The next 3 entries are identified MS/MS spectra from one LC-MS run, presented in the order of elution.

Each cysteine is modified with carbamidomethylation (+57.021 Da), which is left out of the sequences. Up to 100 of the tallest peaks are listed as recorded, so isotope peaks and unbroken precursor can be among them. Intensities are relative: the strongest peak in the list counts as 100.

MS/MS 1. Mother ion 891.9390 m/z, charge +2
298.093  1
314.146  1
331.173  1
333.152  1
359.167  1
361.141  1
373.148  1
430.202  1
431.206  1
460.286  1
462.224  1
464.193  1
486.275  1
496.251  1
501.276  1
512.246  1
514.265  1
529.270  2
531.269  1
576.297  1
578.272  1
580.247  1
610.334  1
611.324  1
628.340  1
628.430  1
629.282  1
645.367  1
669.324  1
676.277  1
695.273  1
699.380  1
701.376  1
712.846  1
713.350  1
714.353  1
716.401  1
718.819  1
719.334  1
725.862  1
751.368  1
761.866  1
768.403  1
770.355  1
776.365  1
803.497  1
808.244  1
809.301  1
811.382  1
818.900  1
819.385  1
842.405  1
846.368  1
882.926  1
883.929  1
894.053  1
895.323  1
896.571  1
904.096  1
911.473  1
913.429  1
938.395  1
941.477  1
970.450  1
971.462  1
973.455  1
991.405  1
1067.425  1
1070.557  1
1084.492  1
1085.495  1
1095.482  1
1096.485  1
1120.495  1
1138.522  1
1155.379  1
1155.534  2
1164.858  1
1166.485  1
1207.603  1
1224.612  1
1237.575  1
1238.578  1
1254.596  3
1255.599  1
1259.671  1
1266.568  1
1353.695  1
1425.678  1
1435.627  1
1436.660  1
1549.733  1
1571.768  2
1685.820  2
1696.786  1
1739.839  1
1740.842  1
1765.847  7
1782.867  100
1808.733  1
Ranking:
* PNFAVVANGAEHNDLSK (highly likely)
Annotation:
- precursor, 1782.867
- y12, 1254.596
- y11, 1155.534
- y15, 1571.768
- b5, 529.270
- y16, 1685.820
- b6, 628.340
- y9, 970.450
- b4, 430.202
- y5, 576.297
- y6, 713.350
- y10, 1084.492
- y12 iso1, 1255.599
- y8, 913.429
- precursor-H2O^2, 882.926
- b7, 699.380
- y6 iso1, 714.353
- y12-NH3, 1237.575
- y11^2, 578.272
- b10, 941.477
- b6-H2O, 610.334
- b3, 359.167
- a5, 501.276
- b15, 1549.733
- b5-NH3, 512.246
- y10 iso1, 1085.495
- y9 iso1, 971.462
- y12-NH3 iso1, 1238.578
- b14^2, 718.819
- a3, 331.173

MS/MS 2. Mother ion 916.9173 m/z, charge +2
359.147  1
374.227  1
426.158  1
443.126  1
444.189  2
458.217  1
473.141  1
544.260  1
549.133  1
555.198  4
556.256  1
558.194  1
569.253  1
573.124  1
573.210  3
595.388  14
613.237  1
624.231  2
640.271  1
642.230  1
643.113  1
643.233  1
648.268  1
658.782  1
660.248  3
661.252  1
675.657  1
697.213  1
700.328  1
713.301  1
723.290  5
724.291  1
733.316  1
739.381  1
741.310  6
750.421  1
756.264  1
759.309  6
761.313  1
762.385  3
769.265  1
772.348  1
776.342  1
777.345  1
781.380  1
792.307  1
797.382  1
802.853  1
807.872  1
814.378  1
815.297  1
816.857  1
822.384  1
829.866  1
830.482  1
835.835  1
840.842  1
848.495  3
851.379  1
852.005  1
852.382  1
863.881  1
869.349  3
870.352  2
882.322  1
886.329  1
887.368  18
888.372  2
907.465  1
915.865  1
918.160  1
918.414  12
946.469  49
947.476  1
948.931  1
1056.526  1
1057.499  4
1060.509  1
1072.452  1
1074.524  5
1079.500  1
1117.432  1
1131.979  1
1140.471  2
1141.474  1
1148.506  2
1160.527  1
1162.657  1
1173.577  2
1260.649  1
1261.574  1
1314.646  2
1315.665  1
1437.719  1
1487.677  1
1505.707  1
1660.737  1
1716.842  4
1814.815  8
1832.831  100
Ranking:
* EAQDESVQPSS[Phospho]PPLIR (highly likely)
Annotation:
- precursor, 1832.831
- y8, 946.469
- b8, 887.368
- y5, 595.388
- b7, 759.309
- y9, 1074.524
- b5-H2O, 555.198
- y9-NH3, 1057.499
- b6, 660.248
- b5, 573.210
- b8-H2O, 869.349
- y8-H3PO4, 848.495
- y6, 762.385
- b8-H2O iso1, 870.352
- b8 iso1, 888.372
- b11-H3PO4, 1140.471
- y11-H3PO4, 1162.657
- y8 iso1, 947.476
- b6-H2O, 642.230
- b6 iso1, 661.252
- y14-H2O^2, 807.872
- b6-H2O iso1, 643.233
- b4-H2O, 426.158
- b11-H3PO4 iso1, 1141.474
- y13-NH3, 1487.677

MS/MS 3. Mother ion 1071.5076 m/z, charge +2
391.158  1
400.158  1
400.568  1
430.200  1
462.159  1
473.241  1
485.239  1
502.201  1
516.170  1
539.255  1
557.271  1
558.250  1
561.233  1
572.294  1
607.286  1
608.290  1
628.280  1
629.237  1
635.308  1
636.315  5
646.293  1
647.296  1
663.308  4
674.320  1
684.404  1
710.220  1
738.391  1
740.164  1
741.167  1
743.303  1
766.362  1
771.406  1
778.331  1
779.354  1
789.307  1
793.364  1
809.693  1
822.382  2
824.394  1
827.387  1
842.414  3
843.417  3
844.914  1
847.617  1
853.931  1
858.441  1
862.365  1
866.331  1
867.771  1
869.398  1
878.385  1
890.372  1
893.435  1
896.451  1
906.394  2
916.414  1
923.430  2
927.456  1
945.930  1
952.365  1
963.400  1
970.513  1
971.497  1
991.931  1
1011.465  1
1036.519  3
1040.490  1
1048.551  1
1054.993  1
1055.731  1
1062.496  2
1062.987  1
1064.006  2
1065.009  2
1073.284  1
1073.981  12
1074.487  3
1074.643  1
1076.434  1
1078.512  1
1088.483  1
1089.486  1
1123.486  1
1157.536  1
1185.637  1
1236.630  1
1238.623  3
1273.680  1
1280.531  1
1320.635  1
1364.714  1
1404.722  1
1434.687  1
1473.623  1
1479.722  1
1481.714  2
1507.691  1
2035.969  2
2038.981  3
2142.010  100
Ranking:
* SNSFNIDQSILTGESESVSK (highly likely)
Annotation:
- precursor, 2142.010
- y6, 636.315
- b6, 663.308
- y10, 1036.519
- y8, 822.382
- y9, 923.430
- b8, 906.394
- precursor-H2O^2, 1062.496
- b7, 778.331
- y14, 1479.722
- y16-H2O^2, 844.914
- y17^2, 927.456
- y16^2, 853.931
- b12, 1320.635
- y12, 1236.630

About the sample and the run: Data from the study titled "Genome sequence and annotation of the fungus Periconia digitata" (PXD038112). The sample was sourced from Periconia digitata. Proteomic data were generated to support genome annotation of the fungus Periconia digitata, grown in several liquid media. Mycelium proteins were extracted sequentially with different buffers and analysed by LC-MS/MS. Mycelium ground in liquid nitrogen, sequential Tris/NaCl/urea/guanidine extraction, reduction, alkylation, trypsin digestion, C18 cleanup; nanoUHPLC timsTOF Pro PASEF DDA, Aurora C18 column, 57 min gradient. Experimental condition: strain: Y3 (CNCM I-4278); material: mycelium. Proteolysis was carried out with trypsin. Instrument for these spectra: timsTOF Pro.